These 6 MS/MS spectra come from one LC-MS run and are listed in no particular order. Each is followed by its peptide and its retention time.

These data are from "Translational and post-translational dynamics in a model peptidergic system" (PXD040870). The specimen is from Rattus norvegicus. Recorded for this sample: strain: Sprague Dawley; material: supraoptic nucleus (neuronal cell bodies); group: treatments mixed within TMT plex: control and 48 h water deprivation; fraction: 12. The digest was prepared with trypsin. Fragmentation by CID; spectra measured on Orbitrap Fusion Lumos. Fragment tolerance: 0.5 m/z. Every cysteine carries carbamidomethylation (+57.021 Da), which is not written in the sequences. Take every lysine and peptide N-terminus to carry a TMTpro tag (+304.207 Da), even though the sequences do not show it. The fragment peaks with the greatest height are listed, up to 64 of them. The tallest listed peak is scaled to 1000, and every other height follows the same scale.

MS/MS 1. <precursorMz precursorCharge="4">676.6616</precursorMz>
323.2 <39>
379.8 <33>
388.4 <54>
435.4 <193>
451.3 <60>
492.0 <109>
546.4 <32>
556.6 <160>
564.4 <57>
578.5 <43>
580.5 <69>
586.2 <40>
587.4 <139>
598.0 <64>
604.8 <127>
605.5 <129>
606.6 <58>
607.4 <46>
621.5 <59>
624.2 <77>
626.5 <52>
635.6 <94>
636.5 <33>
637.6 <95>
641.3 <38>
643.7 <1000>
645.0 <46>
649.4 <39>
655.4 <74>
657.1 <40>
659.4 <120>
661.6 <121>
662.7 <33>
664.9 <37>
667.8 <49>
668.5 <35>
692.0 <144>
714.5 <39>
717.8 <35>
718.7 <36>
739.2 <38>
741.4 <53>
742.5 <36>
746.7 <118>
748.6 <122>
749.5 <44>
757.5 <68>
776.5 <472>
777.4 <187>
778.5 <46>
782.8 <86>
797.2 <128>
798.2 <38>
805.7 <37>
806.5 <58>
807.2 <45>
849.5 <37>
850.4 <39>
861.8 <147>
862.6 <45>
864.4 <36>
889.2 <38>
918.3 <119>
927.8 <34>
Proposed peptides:
1) IADHQIETGLLKPDLK (confidence 99%)
Ion assignments:
643.7	b12+++
776.5	y4
435.4	b5++
777.4	y4 isotope
556.6	b7++
861.8	y10++
692.0	b10++
797.2	y9++
748.6	b11++
918.3	y11++
746.7	y8++
492.0	b6++
635.6	b9++
451.3	y1
564.4	y2
741.4	b4
Elution time: 90.6 minutes

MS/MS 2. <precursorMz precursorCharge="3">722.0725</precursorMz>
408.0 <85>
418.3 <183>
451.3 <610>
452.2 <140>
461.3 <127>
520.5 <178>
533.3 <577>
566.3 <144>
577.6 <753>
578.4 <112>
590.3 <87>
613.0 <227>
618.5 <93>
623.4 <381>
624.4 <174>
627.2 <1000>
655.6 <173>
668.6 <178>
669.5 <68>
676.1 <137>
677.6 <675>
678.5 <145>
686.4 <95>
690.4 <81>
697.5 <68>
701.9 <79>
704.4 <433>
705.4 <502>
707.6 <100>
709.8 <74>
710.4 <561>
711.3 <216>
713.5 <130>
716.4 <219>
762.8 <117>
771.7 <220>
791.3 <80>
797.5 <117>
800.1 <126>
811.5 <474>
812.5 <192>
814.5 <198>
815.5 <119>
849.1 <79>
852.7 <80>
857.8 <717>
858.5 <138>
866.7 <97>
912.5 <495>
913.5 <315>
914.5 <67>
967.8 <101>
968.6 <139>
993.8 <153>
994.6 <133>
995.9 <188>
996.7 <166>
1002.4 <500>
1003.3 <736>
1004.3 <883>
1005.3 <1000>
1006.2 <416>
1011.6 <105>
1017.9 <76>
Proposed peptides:
1) RPAGQPQNVTTSGDK (confidence 99%)
Ion assignments:
627.2	b9++ or y9++
577.6	b8++
857.8	b14++
677.6	b10++
451.3	y1
710.4	y4
912.5	y6
811.5	y5
623.4	y3
913.5	y6 isotope
771.7	b12++
711.3	y4 isotope
814.5	b5
812.5	y5 isotope
520.5	b7++
624.4	y3 isotope
566.3	y2
452.2	y1 isotope
676.1	y10++
461.3	b1
800.1	b13++
815.5	b5 isotope
1011.6	y7
686.4	b4
408.0	b5++
852.7	y14++
Elution time: 39.0 minutes

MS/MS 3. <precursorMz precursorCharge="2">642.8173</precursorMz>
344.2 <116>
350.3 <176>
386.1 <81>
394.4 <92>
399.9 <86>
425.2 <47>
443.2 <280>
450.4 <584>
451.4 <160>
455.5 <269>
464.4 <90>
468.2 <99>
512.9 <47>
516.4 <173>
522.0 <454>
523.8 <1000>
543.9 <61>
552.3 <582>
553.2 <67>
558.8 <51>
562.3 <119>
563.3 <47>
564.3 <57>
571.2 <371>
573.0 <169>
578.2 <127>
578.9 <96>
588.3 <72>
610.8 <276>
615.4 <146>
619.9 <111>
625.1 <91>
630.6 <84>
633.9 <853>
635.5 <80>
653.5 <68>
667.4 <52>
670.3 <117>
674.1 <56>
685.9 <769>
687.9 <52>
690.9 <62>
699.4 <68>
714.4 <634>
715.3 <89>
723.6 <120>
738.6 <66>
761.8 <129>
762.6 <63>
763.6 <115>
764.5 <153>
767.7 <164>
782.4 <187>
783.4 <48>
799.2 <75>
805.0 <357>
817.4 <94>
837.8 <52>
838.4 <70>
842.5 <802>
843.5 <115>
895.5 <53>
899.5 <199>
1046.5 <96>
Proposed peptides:
1) YFVQGM(ox)GY (confidence 99%)
Ion assignments:
633.9	precursor-H2O++
842.5	b4
714.4	b3
571.2	y5
443.2	y4
899.5	b5
615.4	b2
670.3	y6
843.5	b4 isotope
468.2	b1
1046.5	b6
817.4	y7
715.3	b3 isotope
386.1	y3
425.2	y4-H2O
Elution time: 93.1 minutes

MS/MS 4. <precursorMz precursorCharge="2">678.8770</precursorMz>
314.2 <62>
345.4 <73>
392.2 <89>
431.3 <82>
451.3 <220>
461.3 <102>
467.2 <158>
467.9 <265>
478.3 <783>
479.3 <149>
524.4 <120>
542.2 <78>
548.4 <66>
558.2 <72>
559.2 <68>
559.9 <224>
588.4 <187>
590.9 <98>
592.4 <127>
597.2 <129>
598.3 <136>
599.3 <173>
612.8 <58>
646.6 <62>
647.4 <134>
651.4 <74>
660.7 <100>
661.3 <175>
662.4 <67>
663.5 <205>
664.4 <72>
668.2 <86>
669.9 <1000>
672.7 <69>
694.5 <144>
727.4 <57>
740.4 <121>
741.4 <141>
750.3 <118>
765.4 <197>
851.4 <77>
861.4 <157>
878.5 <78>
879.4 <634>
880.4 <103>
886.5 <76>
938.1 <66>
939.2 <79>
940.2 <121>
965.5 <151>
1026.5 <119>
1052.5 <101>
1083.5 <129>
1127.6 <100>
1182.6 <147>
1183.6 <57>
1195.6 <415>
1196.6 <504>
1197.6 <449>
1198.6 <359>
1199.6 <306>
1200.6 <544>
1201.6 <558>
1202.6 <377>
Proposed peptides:
1) SSIASEFGVR (confidence 99%)
Ion assignments:
669.9	precursor-H2O++
478.3	y4
879.4	b6
451.3	a2
663.5	b4
765.4	y7
861.4	b6-H2O or y8-NH3
965.5	y9
479.3	b2
1182.6	b9
694.5	y6
1083.5	b8
592.4	b3
1026.5	b7
880.4	b6 isotope
461.3	b2-H2O or y4-NH3
392.2	b1
878.5	y8
851.4	a6
664.4	b4 isotope
314.2	y3-NH3
1183.6	b9 isotope
Elution time: 83.6 minutes

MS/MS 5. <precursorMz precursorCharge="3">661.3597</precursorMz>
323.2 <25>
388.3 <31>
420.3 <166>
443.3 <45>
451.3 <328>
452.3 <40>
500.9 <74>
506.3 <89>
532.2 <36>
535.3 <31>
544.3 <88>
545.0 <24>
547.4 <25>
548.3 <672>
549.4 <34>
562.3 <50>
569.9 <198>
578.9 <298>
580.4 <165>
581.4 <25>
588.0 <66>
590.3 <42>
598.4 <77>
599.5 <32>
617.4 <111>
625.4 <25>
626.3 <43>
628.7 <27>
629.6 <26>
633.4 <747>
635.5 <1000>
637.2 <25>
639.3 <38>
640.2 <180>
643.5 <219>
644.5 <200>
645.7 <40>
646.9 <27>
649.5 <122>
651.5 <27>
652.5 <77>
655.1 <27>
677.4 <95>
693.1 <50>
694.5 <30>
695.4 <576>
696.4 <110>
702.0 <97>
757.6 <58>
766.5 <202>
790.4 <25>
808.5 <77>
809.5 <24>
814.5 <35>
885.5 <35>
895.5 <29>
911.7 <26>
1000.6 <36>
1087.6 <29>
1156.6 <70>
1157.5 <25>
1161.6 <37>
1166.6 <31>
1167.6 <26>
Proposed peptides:
1) PPVSEADSSIDEK (confidence 99%)
Ion assignments:
635.5	b10-H2O++
695.4	y3
451.3	y1
578.9	b9-H2O++
766.5	b12++
580.4	y2
649.5	y9++
696.4	y3 isotope
702.0	b11++
677.4	y3-H2O
544.3	b8++
808.5	y4
598.4	b3
500.9	b7++
1156.6	b9-H2O
562.3	y2-H2O
443.3	b6++
452.3	y1 isotope
1000.6	b7
885.5	b6
814.5	b5
599.5	b3 isotope
895.5	y5
1087.6	b8
581.4	y2 isotope
1157.5	b9-H2O isotope
809.5	y4 isotope
Elution time: 77.2 minutes

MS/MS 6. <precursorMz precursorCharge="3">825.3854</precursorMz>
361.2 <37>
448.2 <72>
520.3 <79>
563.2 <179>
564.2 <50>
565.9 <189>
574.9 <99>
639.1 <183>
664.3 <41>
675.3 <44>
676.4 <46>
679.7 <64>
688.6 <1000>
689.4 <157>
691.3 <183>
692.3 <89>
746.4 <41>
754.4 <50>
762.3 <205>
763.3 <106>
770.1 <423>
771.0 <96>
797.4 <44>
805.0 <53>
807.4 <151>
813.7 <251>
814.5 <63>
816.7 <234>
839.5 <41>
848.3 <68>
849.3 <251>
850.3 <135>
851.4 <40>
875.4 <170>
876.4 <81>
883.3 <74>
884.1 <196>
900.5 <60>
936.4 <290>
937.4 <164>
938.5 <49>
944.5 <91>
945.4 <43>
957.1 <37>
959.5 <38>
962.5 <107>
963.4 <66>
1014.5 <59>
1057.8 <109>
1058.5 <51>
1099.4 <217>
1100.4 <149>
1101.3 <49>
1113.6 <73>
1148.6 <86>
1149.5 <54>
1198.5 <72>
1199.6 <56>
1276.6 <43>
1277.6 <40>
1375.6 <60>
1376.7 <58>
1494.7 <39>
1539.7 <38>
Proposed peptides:
1) TNPEESWQVYSSAQDSEGR (confidence 99%)
Ion assignments:
688.6	b9++
770.1	b10++
936.4	y9
813.7	b11++
849.3	y8
1099.4	y10
762.3	y7
691.3	y6
563.2	y5
875.4	b5
937.4	y9 isotope
1100.4	y10 isotope
850.3	y8 isotope
1057.8	b16++
962.5	b6
763.3	y7 isotope
574.9	b7++
944.5	b6-H2O
692.3	y6 isotope
1148.6	b7
876.4	b5 isotope
520.3	b2
448.2	y4
1198.5	y11
963.4	b6 isotope
1375.6	b9
1376.7	b9 isotope
1199.6	y11 isotope
1149.5	b7 isotope
564.2	y5 isotope
1276.6	b8
746.4	b4
664.3	y12++
1277.6	b8 isotope
1494.7	y13-H2O
361.2	y3
Elution time: 85.5 minutes